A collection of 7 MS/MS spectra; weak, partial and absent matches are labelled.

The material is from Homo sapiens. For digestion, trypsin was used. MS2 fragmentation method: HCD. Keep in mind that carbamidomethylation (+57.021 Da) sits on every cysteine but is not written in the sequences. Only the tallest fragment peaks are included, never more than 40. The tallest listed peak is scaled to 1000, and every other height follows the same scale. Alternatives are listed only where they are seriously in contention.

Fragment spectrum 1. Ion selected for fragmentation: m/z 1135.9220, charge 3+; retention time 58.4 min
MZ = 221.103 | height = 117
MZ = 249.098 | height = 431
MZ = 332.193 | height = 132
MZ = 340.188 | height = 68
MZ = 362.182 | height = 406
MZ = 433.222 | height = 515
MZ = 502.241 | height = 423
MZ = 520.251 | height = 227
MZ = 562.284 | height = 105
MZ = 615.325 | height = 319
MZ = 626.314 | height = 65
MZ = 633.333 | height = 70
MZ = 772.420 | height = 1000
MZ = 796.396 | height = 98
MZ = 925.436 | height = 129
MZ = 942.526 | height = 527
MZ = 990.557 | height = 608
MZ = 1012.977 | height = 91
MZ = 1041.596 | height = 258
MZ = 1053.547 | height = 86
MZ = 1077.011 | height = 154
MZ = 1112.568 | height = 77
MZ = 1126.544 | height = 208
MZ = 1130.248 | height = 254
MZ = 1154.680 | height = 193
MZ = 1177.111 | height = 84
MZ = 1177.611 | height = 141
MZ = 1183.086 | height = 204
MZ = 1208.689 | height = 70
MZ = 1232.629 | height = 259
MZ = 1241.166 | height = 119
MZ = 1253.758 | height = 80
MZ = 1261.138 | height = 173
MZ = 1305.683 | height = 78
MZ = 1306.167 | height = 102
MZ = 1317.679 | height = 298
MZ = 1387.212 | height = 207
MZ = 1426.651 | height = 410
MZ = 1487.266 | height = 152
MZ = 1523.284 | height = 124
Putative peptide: (pyro)-QHLASIYEKEEDWRNAAQVLVGIPLETGQK
Reliability: 0.99
Calculated mass: 3404.7365 Da
Precursor error: +2.3 ppm
Order not shown by the fragments: Q1-H2, E10-D12, W13-A17, P24-L25, G28-K30
Fragment assignments: 772.420 -> y7; 990.557 -> y18²⁺; 942.526 -> y9; 433.222 -> b4; 249.098 -> b2; 502.241 -> b5-H2O; 1426.651 -> b12; 362.182 -> b3; 615.325 -> b6-H2O; 1317.679 -> b23²⁺; 1232.629 -> b21²⁺; 1041.596 -> y10; 1130.248 -> prec-NH3³⁺; 520.251 -> b5; 1126.544 -> b19²⁺; 1387.212 -> y24²⁺; 1183.086 -> b20²⁺; 1154.680 -> y11; 1261.138 -> b22²⁺; 1077.011 -> b18²⁺; 1487.266 -> b26²⁺; 1177.611 -> y21²⁺ M+1; 332.193 -> y3; 925.436 -> b8; 1241.166 -> y22²⁺; 221.103 -> a2; 562.284 -> y5; 796.396 -> b7; 1012.977 -> b17²⁺; 1053.547 -> b9; 1177.111 -> y21²⁺; 1253.758 -> y12; 1305.683 -> y23²⁺; 633.333 -> b6; 340.188 -> internal PLE; 626.314 -> internal PLETGQ

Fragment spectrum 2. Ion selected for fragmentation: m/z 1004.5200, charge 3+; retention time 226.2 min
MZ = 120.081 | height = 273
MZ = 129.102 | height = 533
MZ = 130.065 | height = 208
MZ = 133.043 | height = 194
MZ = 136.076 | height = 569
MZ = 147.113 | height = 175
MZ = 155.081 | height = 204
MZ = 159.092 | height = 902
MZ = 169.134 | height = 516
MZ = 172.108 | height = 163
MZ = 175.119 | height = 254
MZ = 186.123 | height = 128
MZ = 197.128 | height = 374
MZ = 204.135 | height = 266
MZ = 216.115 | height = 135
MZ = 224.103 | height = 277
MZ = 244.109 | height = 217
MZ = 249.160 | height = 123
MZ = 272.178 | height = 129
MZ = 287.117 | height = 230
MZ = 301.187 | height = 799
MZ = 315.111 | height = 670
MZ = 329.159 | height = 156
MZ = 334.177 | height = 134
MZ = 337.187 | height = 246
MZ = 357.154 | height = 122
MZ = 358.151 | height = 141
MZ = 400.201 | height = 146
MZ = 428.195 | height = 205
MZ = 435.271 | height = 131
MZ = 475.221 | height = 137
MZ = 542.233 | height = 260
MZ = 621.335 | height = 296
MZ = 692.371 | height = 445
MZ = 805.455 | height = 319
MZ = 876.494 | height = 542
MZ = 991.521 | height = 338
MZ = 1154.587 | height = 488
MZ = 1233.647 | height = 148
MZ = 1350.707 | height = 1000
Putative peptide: WLKGQGVYLGMPGCLPVYDALAGEFIR at M+1
Reliability: 0.90
Calculated mass: 3009.5245 Da
Order not shown by the fragments: W1-M11, P12-L15, P16-V17, G23-E24, F25-I26
Fragment assignments: 1350.707 -> y12; 159.092 -> imm. W; 315.111 -> internal PGC; 136.076 -> imm. Y; 876.494 -> y8; 169.134 -> internal PV-CO; 1154.587 -> y10; 692.371 -> y6; 197.128 -> internal PV; 991.521 -> y9; 805.455 -> y7; 621.335 -> y5; 120.081 -> imm. F; 175.119 -> y1; 428.195 -> internal PGCL; 155.081 -> internal PG; 133.043 -> imm. C(cam); 1233.647 -> b11; 475.221 -> internal PVYD; 334.177 -> internal YLG; 435.271 -> y3; 272.178 -> a2; 186.123 -> internal KG

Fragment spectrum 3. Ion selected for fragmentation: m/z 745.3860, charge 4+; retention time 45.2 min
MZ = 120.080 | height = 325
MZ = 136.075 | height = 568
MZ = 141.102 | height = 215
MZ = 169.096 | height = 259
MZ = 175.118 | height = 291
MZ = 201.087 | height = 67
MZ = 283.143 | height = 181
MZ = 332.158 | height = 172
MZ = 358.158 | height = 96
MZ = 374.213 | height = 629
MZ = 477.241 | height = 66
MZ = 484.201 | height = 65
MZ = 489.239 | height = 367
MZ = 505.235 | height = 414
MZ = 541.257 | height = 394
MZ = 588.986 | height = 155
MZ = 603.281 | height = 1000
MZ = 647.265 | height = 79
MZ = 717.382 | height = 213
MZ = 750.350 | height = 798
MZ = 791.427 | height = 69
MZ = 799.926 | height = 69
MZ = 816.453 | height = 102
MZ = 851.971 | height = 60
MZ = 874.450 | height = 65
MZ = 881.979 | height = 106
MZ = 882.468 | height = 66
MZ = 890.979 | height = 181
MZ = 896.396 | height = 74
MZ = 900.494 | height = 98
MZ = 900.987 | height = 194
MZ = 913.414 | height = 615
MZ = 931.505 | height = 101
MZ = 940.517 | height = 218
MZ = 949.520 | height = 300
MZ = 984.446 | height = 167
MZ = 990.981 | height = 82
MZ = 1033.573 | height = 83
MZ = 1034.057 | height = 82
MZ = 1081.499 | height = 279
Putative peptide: ETAEAYLGKKVTHAVVTVPAYFNDAQR
Reliability: 0.90
Calculated mass: 2977.5298 Da
Precursor error: -5.0 ppm
Order not shown by the fragments: E1-V15, V16-V18, A25-Q26
Fragment assignments: 603.281 -> y5; 750.350 -> y6; 374.213 -> y3; 913.414 -> y7; 136.075 -> imm. Y; 541.257 -> y9²⁺; 489.239 -> y4; 120.080 -> imm. F; 949.520 -> b18²⁺; 175.118 -> y1; 1081.499 -> y9; 169.096 -> internal PA; 940.517 -> b18-H2O²⁺; 141.102 -> internal PA-CO; 890.979 -> b17-H2O²⁺; 332.158 -> internal PAY; 984.446 -> y8; 1033.573 -> b20²⁺; 647.265 -> b6-H2O; 799.926 -> b15²⁺; 201.087 -> internal AE; 484.201 -> b5-H2O

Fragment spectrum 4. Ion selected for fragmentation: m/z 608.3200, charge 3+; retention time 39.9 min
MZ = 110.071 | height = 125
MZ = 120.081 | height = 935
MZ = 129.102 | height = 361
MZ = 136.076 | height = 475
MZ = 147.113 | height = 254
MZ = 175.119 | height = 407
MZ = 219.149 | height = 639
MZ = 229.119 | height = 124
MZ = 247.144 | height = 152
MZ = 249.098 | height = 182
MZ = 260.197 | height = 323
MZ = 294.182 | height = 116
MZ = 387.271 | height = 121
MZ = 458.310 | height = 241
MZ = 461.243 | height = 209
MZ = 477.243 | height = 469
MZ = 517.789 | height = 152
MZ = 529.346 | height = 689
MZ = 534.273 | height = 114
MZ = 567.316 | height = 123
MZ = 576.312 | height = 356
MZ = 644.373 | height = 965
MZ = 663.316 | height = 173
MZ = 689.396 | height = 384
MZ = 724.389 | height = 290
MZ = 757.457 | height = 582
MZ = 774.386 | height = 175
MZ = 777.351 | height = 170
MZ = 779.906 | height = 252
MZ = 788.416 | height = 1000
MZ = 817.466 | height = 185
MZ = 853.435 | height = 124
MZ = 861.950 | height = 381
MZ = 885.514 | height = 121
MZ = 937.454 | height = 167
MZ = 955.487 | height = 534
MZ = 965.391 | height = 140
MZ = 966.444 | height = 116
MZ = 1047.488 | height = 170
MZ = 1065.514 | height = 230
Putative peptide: VFQDRQYQIDAAIVR at M+1
Reliability: 0.90
Calculated mass: 1820.9533 Da
Order not shown by the fragments: D4-Q6, I13-V14
Fragment assignments: 788.416 -> y13²⁺; 644.373 -> y6; 120.081 -> imm. F; 529.346 -> y5; 219.149 -> a2; 757.457 -> y7; 136.076 -> imm. Y; 175.119 -> y1; 861.950 -> y14²⁺; 724.389 -> y12²⁺; 779.906 -> y13-NH3²⁺; 458.310 -> y4; 1065.514 -> b8; 774.386 -> b6; 937.454 -> b7; 247.144 -> b2; 853.435 -> y14-NH3²⁺; 229.119 -> internal ID; 387.271 -> y3; 885.514 -> y8

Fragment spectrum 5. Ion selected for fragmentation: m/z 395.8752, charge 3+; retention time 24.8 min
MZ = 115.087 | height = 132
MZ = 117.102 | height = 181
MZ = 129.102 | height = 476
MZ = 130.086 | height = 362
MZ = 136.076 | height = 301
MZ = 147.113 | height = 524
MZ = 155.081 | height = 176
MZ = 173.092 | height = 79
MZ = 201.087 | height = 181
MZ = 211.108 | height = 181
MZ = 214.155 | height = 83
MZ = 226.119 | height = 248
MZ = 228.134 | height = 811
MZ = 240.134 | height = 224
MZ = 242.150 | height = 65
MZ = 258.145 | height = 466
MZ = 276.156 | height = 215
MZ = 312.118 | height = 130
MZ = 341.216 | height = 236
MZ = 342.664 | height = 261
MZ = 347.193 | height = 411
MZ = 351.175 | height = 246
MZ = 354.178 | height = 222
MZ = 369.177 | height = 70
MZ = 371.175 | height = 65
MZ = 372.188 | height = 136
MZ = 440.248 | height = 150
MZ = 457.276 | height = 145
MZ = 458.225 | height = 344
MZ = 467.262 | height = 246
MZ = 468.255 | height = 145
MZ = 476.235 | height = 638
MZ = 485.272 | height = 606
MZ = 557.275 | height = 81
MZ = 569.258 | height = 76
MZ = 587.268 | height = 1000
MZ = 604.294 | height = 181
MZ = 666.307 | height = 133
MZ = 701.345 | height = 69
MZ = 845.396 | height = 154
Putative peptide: VQLSGPQEAEK
Reliability: 0.99
Calculated mass: 1184.6037 Da
Precursor error: +0.0 ppm
Order not shown by the fragments: V1-Q2, S4-G5
Fragment assignments: 587.268 -> y5-NH3; 228.134 -> b2; 476.235 -> y4; 485.272 -> b5; 147.113 -> y1; 129.102 -> y1-H2O; 258.145 -> y2-H2O; 347.193 -> y3; 130.086 -> y1-NH3; 458.225 -> y4-H2O; 342.664 -> y6-NH3²⁺; 226.119 -> internal PQ; 351.175 -> y6²⁺; 467.262 -> b5-H2O; 341.216 -> b3; 276.156 -> y2; 201.087 -> internal EA; 211.108 -> b2-NH3; 604.294 -> y5; 155.081 -> internal GP; 845.396 -> y8; 457.276 -> a5; 214.155 -> internal QL-CO; 173.092 -> internal EA-CO; 701.345 -> y6; 242.150 -> internal QL; 371.175 -> y7-NH3²⁺

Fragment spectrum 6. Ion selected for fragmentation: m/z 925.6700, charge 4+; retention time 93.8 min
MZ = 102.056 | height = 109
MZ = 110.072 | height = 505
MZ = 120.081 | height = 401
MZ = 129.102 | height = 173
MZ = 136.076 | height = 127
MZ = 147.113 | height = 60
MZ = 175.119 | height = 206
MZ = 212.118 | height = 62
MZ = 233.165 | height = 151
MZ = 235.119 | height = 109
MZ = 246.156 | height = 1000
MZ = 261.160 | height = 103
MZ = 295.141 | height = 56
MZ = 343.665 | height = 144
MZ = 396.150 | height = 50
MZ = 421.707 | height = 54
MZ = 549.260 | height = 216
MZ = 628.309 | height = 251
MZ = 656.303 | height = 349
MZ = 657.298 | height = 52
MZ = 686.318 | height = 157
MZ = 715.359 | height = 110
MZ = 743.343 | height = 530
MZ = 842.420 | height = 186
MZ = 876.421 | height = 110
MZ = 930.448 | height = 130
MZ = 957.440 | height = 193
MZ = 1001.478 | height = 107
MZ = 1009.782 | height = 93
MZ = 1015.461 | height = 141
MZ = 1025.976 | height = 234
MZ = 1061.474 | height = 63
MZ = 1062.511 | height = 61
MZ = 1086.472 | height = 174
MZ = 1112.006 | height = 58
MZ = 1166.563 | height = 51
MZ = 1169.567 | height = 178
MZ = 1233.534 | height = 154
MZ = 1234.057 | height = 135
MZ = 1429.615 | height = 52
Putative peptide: FLEEHPGGEEVLREQAGGDATENFEDVGHSTDAR at M+1
Reliability: 0.60
Could also be: FLEEHPGGEEVLREQAGGDATEN(deam)FEDVGHSTDAR [0.25]; none of these [0.15]
Fragment assignments for the first candidate: 246.156 -> y2; 743.343 -> y7; 110.072 -> imm. H; 120.081 -> imm. F; 656.303 -> b5; 628.309 -> a5; 1025.976 -> b19²⁺; 549.260 -> y5; 175.119 -> y1; 957.440 -> y9; 842.420 -> y8; 1086.472 -> y10; 686.318 -> y6; 1233.534 -> y11; 233.165 -> a2; 343.665 -> y6²⁺; 102.056 -> imm. E; 235.119 -> internal HP; 261.160 -> b2; 1112.006 -> b21²⁺; 421.707 -> y8²⁺; 396.150 -> internal EEH

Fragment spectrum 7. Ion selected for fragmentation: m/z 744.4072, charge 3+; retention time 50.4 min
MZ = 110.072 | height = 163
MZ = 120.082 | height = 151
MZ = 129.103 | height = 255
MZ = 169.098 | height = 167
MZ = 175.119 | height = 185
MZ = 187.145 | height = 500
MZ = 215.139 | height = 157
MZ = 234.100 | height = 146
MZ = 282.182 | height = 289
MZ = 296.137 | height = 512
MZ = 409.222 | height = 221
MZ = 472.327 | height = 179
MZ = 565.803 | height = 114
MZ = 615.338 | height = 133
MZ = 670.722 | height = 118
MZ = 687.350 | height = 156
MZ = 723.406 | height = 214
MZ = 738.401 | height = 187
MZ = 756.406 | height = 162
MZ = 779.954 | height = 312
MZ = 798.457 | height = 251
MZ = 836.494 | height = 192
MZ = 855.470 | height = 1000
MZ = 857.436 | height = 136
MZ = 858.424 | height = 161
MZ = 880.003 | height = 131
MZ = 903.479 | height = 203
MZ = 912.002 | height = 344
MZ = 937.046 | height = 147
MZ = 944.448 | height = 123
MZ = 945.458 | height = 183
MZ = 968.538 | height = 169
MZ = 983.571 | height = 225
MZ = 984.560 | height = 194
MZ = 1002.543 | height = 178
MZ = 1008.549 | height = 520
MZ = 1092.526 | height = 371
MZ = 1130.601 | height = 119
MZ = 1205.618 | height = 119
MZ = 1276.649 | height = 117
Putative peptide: GTHLSLFFVVM(ox)KGPNDALLR
Reliability: 0.99
Calculated mass: 2230.1932 Da
Precursor error: +2.9 ppm
Order not shown by the fragments: G1-H3, S5-F7, P14-D16, A17-L19
Fragment assignments: 855.470 -> y8; 296.137 -> b3; 912.002 -> y16²⁺; 798.457 -> y7; 983.571 -> y9; 409.222 -> b4; 903.479 -> b8; 738.401 -> y13²⁺; 175.119 -> y1; 472.327 -> y4; 1002.543 -> b9; 968.538 -> y17²⁺; 110.072 -> imm. H; 756.406 -> b7; 120.082 -> imm. F; 615.338 -> y11²⁺; 880.003 -> y16-CH4SO²⁺; 1130.601 -> y10; 565.803 -> y10²⁺